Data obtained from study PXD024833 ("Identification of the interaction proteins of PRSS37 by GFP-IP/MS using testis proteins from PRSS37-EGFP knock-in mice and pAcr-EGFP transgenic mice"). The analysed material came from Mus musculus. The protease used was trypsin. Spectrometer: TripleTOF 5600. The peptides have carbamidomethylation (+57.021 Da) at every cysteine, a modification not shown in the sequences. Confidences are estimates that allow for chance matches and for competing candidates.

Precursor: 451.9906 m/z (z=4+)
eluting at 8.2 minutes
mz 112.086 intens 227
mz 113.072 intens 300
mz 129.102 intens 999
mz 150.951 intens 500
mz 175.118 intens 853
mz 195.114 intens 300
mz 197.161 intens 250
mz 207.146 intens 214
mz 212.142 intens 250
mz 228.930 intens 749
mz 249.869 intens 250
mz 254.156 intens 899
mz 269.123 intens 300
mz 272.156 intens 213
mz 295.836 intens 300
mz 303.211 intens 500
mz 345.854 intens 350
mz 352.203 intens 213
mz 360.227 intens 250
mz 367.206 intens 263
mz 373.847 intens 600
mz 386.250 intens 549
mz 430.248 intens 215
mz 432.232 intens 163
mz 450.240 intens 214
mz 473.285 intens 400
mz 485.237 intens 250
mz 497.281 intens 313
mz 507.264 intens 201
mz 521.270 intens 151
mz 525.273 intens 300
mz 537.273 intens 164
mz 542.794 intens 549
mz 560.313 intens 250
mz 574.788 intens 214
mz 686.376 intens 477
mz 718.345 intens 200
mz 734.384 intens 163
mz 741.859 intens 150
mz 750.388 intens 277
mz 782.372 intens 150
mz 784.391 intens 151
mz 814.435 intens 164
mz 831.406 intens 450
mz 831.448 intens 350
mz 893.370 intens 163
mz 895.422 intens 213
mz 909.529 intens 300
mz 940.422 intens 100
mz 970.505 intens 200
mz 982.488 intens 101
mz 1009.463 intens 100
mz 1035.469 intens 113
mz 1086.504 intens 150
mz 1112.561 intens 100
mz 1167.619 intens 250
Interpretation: KLQGTEPRPSSSSM(+15.99)KR - probable
Modifications: oxidation on M14
Calculated monoisotopic mass: 1803.9261 Da
Precursor error: +4.0 ppm
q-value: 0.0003
Organism: Mus musculus
Residues whose order the peaks leave open: K1-L2, G4-E6, P7-R8, P9-S12
What each peak is:
mz 112.086 intens 227 <R-NH3 immonium>
mz 113.072 intens 300 <none>
mz 129.102 intens 999 <none>
mz 150.951 intens 500 <none>
mz 175.118 intens 853 <y1>
mz 195.114 intens 300 <none>
mz 197.161 intens 250 <none>
mz 207.146 intens 214 <none>
mz 212.142 intens 250 <none>
mz 228.930 intens 749 <none>
mz 249.869 intens 250 <none>
mz 254.156 intens 899 <none>
mz 269.123 intens 300 <none>
mz 272.156 intens 213 <none>
mz 295.836 intens 300 <none>
mz 303.211 intens 500 <y2>
mz 345.854 intens 350 <none>
mz 352.203 intens 213 <none>
mz 360.227 intens 250 <none>
mz 367.206 intens 263 <none>
mz 373.847 intens 600 <none>
mz 386.250 intens 549 <y3-CH4SO>
mz 430.248 intens 215 <none>
mz 432.232 intens 163 <y3-H2O>
mz 450.240 intens 214 <y3>
mz 473.285 intens 400 <none>
mz 485.237 intens 250 <none>
mz 497.281 intens 313 <none>
mz 507.264 intens 201 <none>
mz 521.270 intens 151 <none>
mz 525.273 intens 300 <none>
mz 537.273 intens 164 <y4>
mz 542.794 intens 549 <y10-CH4SO^2>
mz 560.313 intens 250 <y5-CH4SO>
mz 574.788 intens 214 <y10^2>
mz 686.376 intens 477 <none>
mz 718.345 intens 200 <y13^2>
mz 734.384 intens 163 <none>
mz 741.859 intens 150 <none>
mz 750.388 intens 277 <none>
mz 782.372 intens 150 <y14^2>
mz 784.391 intens 151 <none>
mz 814.435 intens 164 <none>
mz 831.406 intens 450 <none>
mz 831.448 intens 350 <none>
mz 893.370 intens 163 <none>
mz 895.422 intens 213 <y8>
mz 909.529 intens 300 <none>
mz 940.422 intens 100 <none>
mz 970.505 intens 200 <none>
mz 982.488 intens 101 <none>
mz 1009.463 intens 100 <none>
mz 1035.469 intens 113 <none>
mz 1086.504 intens 150 <none>
mz 1112.561 intens 100 <none>
mz 1167.619 intens 250 <none>